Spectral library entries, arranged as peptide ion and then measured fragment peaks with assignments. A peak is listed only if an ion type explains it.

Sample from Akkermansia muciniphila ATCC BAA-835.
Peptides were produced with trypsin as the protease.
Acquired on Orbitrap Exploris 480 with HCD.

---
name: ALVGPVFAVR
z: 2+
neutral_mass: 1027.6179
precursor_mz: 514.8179
mz: [127.087, 129.102, 155.082, 157.099, 157.133, 169.133, 175.119, 185.128, 197.128, 254.150, 266.186, 284.197, 313.223, 341.218, 344.711, 373.221, 415.236, 422.754, 475.267, 492.293, 505.808, 506.300, 591.362, 671.388, 688.414, 728.414, 745.435, 844.504]
h: [15, 34, 38, 24, 413, 48, 61, 421, 39, 30, 10, 36, 15, 26, 247, 69, 12, 11, 11, 218, 22, 11, 85, 10, 399, 27, 1000, 579]
label: ["internal-GP-CO", "internal-VG-CO", "internal-GP", "internal-VG", "a2", "internal-PV-CO", "y1", "b2", "internal-PV", "internal-VGP", "b3-H2O", "b3", "a4", "b4", "y6(2+)", "y7(2+)", "internal-PVFA", "y8(2+)", "y4-NH3", "y4", "p-H2O(2+)", "p-NH3(2+)", "y5", "y6-NH3", "y6", "y7-NH3", "y7", "y8"]
Assignment confidence: 99%

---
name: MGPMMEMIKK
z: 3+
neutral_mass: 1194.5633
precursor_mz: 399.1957
mz: [102.055, 104.053, 127.086, 129.102, 130.087, 147.113, 155.082, 161.074, 189.070, 201.106, 229.099, 242.187, 257.198, 258.128, 258.182, 260.168, 261.090, 275.208, 286.121, 315.686, 336.507, 360.144, 374.176, 388.292, 390.211, 392.130, 417.163, 455.731, 489.183, 502.271, 504.258, 519.331, 523.171, 532.768, 620.225, 630.366, 648.374, 677.246, 779.416, 910.456]
h: [62, 1000, 274, 294, 77, 158, 280, 91, 130, 110, 90, 64, 49, 28, 18, 33, 80, 221, 182, 30, 140, 25, 22, 114, 51, 120, 44, 68, 67, 18, 285, 181, 40, 315, 50, 48, 272, 31, 426, 368]
label: ["imm E", "imm M", "internal-GP-CO", "y1-H2O", "y1-NH3", "y1", "internal-GP", "a2", "b2", "internal-PM-CO", "internal-PM", "internal-IK", "y2-H2O", "a3", "y2-NH3", "y4(2+)", "internal-ME", "y2", "b3", "y5-H2O(2+)", "y8(3+)", "internal-PMM", "internal-EMI", "y3", "y6(2+)", "internal-MME", "b4", "y7(2+)", "internal-PMME", "internal-EMIK", "y8(2+)", "y4", "internal-MMEM", "y9(2+)", "internal-PMMEM", "y5-H2O", "y5", "b6", "y6", "y7"]
Assignment confidence: 99%

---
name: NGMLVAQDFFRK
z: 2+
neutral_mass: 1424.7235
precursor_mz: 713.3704
mz: [104.053, 129.102, 144.077, 147.113, 172.072, 185.165, 213.159, 217.136, 245.132, 275.117, 285.101, 286.085, 302.153, 303.112, 388.200, 398.183, 399.170, 416.196, 450.284, 456.243, 498.238, 505.774, 515.263, 562.317, 569.278, 597.351, 627.837, 628.339, 656.346, 656.848, 695.350, 696.349, 704.857, 823.415, 840.436, 893.461, 894.451, 911.474, 993.518, 1010.541, 1106.608, 1123.625, 1254.668]
h: [329, 29, 54, 20, 332, 38, 24, 33, 32, 98, 31, 57, 46, 894, 20, 20, 89, 321, 40, 43, 51, 59, 49, 81, 25, 167, 39, 45, 47, 52, 20, 27, 73, 33, 289, 30, 62, 1000, 49, 718, 30, 442, 39]
label: ["imm M", "y1-H2O", "a2", "y1", "b2", "internal-LV-CO", "internal-LV", "internal-ML-CO", "internal-ML", "a3", "b3-H2O", "b3-NH3", "internal-GML", "b3", "a4", "b4-H2O", "b4-NH3", "b4", "y3", "y7(2+)", "b5-NH3", "y8(2+)", "b5", "y9(2+)", "b6-NH3", "y4", "y10(2+)", "y10(2+) M+1", "y11(2+)", "y11(2+) M+1", "y5-NH3", "b7-H2O", "p-NH3(2+)", "y6-NH3", "y6", "y7-H2O", "y7-NH3", "y7", "y8-NH3", "y8", "y9-NH3", "y9", "y10"]
Assignment confidence: 99%